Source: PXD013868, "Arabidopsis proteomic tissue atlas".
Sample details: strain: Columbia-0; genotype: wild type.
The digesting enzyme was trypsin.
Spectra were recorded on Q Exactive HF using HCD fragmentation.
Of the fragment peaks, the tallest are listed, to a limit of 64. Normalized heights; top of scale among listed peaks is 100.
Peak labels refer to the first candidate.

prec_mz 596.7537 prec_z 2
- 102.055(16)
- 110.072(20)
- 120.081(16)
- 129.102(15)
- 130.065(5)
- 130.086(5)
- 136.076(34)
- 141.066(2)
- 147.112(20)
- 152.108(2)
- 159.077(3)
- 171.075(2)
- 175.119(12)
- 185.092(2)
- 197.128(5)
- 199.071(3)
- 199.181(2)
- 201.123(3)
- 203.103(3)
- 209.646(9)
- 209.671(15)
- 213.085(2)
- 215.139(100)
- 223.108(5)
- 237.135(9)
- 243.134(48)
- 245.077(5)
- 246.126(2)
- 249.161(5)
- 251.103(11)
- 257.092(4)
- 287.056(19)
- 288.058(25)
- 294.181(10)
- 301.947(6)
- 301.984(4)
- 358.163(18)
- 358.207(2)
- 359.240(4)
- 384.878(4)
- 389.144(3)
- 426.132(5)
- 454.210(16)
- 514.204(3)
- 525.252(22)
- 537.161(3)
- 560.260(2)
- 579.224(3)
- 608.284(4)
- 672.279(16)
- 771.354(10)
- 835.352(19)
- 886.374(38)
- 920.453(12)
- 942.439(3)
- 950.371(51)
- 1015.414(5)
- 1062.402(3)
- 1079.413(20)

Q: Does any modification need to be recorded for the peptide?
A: Yes, oxidation on M5 and carbamidomethylation on C7.

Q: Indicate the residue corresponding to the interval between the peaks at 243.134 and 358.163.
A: The two peaks differ by 115.029; this matches aspartate (D), residue mass 115.027.

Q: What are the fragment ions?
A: 147.11 is y1; 294.18 is y2; 454.21 is y3; 525.25 is y4; 672.28 is y5; 835.35 is y6; 950.37 is y7; 1079.41 is y8; 243.13 is b2; 358.16 is b3; 129.10 is y1-H2O; 130.09 is y1-NH3; 608.28 is y5-CH4SO; 886.37 is y7-CH4SO; 1015.41 is y8-CH4SO; 1062.40 is y8-NH3; 215.14 is a2; 245.08 is int ED; 426.13 is int DYM(+15.99); 102.06 is imm. E; 120.08 is imm. F; 136.08 is imm. Y

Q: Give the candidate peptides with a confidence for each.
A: LEDYM(+15.99)AC(+57.02)FK
Confidence: 99%

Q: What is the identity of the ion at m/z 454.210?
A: The annotation at m/z 454.210 is y3, which stands for the last 3 residues (CFK), charge 1+.